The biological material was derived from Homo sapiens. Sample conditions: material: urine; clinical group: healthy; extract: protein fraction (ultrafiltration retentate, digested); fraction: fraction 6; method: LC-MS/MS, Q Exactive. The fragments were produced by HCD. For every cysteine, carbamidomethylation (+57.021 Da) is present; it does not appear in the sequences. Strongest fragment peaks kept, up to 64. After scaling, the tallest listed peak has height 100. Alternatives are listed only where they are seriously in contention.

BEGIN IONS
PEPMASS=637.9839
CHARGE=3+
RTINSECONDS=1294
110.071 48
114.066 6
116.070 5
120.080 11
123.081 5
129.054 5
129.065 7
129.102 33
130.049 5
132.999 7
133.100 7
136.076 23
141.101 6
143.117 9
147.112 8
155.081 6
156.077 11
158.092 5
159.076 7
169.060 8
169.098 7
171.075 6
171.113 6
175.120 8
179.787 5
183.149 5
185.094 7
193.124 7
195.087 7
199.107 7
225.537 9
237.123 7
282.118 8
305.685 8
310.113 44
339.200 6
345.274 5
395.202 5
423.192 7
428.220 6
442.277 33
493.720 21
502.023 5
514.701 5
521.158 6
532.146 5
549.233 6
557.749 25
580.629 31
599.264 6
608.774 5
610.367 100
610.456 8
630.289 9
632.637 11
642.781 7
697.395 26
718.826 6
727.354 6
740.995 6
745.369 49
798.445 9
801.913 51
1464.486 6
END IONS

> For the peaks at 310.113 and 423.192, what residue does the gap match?
The step is 113.079; leucine or isoleucine (L/I) has residue mass 113.084 and matches it.

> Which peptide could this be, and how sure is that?
N[Deamidated]GHLYREDQTSPAPGLR
Certainty: 0.99
Other possibilities: -

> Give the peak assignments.
110.071 = imm H, 136.076 = imm Y, 141.101 = int. PA-CO, 143.117 = int. GL-CO, 155.081 = int. PG, 158.092 = y(1)-NH3, 169.098 = int. PA, 171.113 = int. GL, 175.120 = y(1), 185.094 = int. SP, 195.087 = int. GH, 282.118 = a(3), 305.685 = y(6)^2, 310.113 = b(3), 339.200 = int. APGL, 395.202 = a(4), 423.192 = b(4), 442.277 = y(4), 493.720 = b(8)^2, 549.233 = b(9)-NH3^2, 557.749 = b(9)^2, 580.629 = y(15)^3, 599.264 = b(10)-H2O^2, 610.367 = y(6), 642.781 = b(11)-H2O^2, 697.395 = y(7), 745.369 = y(13)^2, 798.445 = y(8), 801.913 = y(14)^2